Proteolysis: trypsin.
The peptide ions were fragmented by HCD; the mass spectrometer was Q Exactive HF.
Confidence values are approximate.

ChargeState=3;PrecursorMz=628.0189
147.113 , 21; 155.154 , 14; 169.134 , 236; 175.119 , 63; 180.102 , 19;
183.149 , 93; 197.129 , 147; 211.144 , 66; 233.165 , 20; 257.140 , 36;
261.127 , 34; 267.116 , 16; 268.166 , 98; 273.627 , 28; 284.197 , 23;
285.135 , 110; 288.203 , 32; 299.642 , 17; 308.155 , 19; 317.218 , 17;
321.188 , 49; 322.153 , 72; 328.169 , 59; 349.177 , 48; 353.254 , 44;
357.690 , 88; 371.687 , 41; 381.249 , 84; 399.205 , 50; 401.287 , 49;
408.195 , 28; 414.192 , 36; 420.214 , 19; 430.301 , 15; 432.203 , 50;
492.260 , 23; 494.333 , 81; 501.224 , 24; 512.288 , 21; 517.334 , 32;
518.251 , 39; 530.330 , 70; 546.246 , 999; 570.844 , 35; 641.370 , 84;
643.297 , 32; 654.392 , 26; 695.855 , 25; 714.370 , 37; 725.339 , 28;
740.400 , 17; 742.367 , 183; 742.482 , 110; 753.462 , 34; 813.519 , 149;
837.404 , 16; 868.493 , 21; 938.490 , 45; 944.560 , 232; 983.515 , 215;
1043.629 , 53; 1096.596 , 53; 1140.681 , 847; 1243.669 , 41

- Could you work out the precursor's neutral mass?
  The neutral mass is 1881.035 Da, from (m/z − 1.00728) × 3.

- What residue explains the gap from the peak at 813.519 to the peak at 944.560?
  The gap equals 131.041 and corresponds to methionine (M), which has a residue mass of 131.040.

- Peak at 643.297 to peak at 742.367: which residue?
  Difference 99.070, in line with valine (V) (residue mass 99.068).

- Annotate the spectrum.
  y1+ = 175.12 | y2+ = 288.20 | y3+ = 401.29 | y4+ = 530.33 | y6+ = 742.48 | y7+ = 813.52 | y8+ = 944.56 | y9+ = 1043.63 | y10+ = 1140.68 | y10++ = 570.84 | b2+ = 285.14 | b3+ = 432.20 | b4+ = 546.25 | b4++ = 273.63 | b5+ = 643.30 | b5++ = 322.15 | b6+ = 742.37 | b6++ = 371.69 | b7++ = 420.21 | b8+ = 938.49 | b3-H2O+ = 414.19 | b6-NH3+ = 725.34 | a2+ = 257.14 | a4+ = 518.25 | a6+ = 714.37 | int. PV-CO = 169.13 | int. PV = 197.13 | int. ALV = 284.20 | int. PVM = 328.17 | int. PVMA = 399.21 | int. PVMAL = 512.29

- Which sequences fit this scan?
  HFFNPVPVMALVELIR
Estimated probability: 99%